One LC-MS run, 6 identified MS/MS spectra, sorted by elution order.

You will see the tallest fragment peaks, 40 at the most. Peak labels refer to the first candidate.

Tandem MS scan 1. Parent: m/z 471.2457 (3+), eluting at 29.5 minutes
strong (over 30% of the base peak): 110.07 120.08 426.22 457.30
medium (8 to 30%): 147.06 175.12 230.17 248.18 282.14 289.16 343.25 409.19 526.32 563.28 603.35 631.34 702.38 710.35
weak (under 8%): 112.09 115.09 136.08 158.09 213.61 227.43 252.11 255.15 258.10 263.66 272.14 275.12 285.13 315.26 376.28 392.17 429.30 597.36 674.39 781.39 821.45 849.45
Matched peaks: 110.07 imm(H), 112.09 imm(R-NH3), 120.08 imm(F), 158.09 y1-NH3+, 175.12 y1+, 213.61 y3++, 230.17 intact tag, 252.11 int(HN), 272.14 y2-NH3+, 275.12 int(HH), 282.14 y4++, 285.13 int(FH), 289.16 y2+, 315.26 a1+, 343.25 b1+, 409.19 y3-NH3+, 426.22 y3+, 429.30 a2+, 457.30 b2+, 563.28 y4+, 603.35 a3+, 631.34 b3+, 674.39 a4+, 702.38 b4+, 710.35 y5+, 781.39 y6+, 821.45 a5+, 849.45 b5+
Proposed peptides:
1. [+229.1629]-LNC[+71.0371]AFHHNR - fairly confident
Precursor neutral mass: 1410.715 Da

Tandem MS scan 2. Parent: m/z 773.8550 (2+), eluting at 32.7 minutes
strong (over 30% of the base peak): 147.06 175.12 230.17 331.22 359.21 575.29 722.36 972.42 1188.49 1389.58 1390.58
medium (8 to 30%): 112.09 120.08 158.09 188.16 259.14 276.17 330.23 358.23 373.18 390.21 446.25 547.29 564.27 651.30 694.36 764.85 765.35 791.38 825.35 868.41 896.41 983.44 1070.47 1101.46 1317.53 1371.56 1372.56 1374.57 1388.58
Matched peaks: 112.09 imm(R-NH3), 120.08 imm(F), 158.09 y1-NH3+, 175.12 y1+, 230.17 intact tag, 259.14 y2-NH3+, 276.17 y2+, 331.22 a1+, 359.21 b1+, 373.18 y3-NH3+, 390.21 y3+, 446.25 b2+, 547.29 a3+, 564.27 y5+, 575.29 b3+, 651.30 y6+, 694.36 a4+, 722.36 b4+, 764.85 p-H2O++, 765.35 p-NH3++, 825.35 y7+, 868.41 a5+, 896.41 b5+, 972.42 y8+, 983.44 b6+, 1070.47 b7+, 1101.46 y9+, 1188.49 y10+
Proposed peptides:
1. [+229.1629]-ESEFC[+71.0371]SSSNTR - fairly confident
Taxon: Homo sapiens
Precursor neutral mass: 1545.695 Da

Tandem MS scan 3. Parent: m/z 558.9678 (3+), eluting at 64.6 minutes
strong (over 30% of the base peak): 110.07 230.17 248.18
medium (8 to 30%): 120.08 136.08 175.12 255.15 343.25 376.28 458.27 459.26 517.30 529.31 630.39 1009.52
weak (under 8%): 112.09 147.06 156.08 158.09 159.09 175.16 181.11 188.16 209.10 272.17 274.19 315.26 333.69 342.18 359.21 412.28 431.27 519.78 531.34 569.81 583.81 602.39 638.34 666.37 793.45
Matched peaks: 110.07 imm(H), 112.09 imm(R-NH3), 136.08 imm(Y), 158.09 y1-NH3+, 175.12 y1+, 181.11 int(HA-CO), 209.10 int(HA), 230.17 intact tag, 255.15 y2-NH3+, 272.17 y2+, 315.26 a1+, 333.69 y6++, 342.18 y3-NH3+, 343.25 b1+, 359.21 y3+, 458.27 y4+, 517.30 b2+, 529.31 y5+, 602.39 a3+, 630.39 b3+, 666.37 y6+, 793.45 b4+, 1009.52 b6+
Proposed peptides:
1. [+229.1629]-LC[+71.0371]IYTDHAVSPR - fairly confident
Taxon: Homo sapiens
Precursor neutral mass: 1673.882 Da

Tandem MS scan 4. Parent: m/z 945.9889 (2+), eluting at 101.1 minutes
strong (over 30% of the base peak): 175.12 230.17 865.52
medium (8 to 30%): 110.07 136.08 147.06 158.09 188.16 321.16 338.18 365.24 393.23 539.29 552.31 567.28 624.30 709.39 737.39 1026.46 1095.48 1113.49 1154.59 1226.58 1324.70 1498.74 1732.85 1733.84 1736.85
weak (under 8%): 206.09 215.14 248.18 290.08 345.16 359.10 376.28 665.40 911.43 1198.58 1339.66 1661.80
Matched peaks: 136.08 imm(Y), 158.09 y1-NH3+, 175.12 y1+, 215.14 int(IT), 230.17 intact tag, 290.08 int(C[+71.0371]D), 321.16 y2-NH3+, 338.18 y2+, 345.16 int(C[+71.0371]GL), 365.24 a1+, 393.23 b1+, 539.29 a2+, 552.31 y4+, 567.28 b2+, 624.30 b3+, 665.40 y5+, 709.39 a4+, 737.39 b4+, 865.52 y7+, 911.43 b5+, 1026.46 b6+, 1095.48 b7-H2O+, 1113.49 b7+, 1154.59 y9+, 1198.58 a8+, 1226.58 b8+, 1324.70 y11+, 1339.66 b9+, 1498.74 y12+
Proposed peptides:
1. [+229.1629]-YC[+71.0371]GLC[+71.0371]DSIITIYR - fairly confident
Taxon: Homo sapiens
Precursor neutral mass: 1889.963 Da

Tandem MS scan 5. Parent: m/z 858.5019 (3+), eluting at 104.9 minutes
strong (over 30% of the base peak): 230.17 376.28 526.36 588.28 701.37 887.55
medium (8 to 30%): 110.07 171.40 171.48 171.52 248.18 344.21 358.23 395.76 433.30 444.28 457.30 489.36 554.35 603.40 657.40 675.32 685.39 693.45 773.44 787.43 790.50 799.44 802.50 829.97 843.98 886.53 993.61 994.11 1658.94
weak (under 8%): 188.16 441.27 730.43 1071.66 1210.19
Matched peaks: 230.17 intact tag, 358.23 b1+, 376.28 y1+, 395.76 y5++, 444.28 y6++, 489.36 y2+, 588.28 b3+, 675.32 b4+, 693.45 y4+, 787.43 b13++, 790.50 y5+, 843.98 b14++, 887.55 y6+, 993.61 y17++, 994.11 y17++ iso1
Proposed peptides:
1. (tmt)-QDDSPPRPIIGPALPPGFIK(tmt) - confident
Backbone bonds with an ion: 9 of 19
Taxon: Homo sapiens
Precursor neutral mass: 2572.484 Da

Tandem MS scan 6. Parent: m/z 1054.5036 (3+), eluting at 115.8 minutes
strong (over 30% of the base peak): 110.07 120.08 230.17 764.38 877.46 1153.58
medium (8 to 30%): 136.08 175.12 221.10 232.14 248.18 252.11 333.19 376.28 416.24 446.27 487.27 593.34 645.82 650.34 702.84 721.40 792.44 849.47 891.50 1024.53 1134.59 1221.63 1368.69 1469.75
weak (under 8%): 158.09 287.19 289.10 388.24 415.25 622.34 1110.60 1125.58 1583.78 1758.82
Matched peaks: 110.07 imm(H), 120.08 imm(F), 136.08 imm(Y), 158.09 y1-NH3+, 175.12 y1+, 230.17 intact tag, 232.14 y2+, 252.11 int(HN), 287.19 b1+, 289.10 int(NC[+71.0371]), 333.19 y3+, 388.24 a2+, 416.24 b2+, 446.27 y4+, 487.27 b3+, 593.34 y5+, 622.34 a4+, 645.82 b9++, 650.34 b4+, 702.84 b10++, 721.40 y6+, 764.38 b5+, 792.44 y7+, 849.47 a6+, 877.46 b6+, 891.50 y8+, 1024.53 b7+, 1125.58 a8+, 1134.59 y10+, 1153.58 b8+, 1221.63 y11+, 1368.69 y12+, 1469.75 y13+, 1583.78 y14+
Proposed peptides:
1. [+229.1629]-GEAYNLFEHNC[+71.0371]NTFSNEVAQFLTGR - fairly confident
Taxon: Homo sapiens
Precursor neutral mass: 3160.489 Da

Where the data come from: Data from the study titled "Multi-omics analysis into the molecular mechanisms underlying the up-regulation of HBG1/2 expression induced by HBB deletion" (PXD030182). Source species: Homo sapiens. The study asks how homozygous knockout of HBB in the human erythroid progenitor cell line HUDEP2 leads to up-regulation of HBG1/2 (fetal globin). Wild-type and HBB-knockout cells (three biological replicates each) were compared by ATAC-seq, RNA-seq, TMT-labelled proteomics and TiO2-enriched phosphoproteomics. Proteins were cut into peptides with trypsin. Instrument and fragmentation method: LTQ Orbitrap, HCD.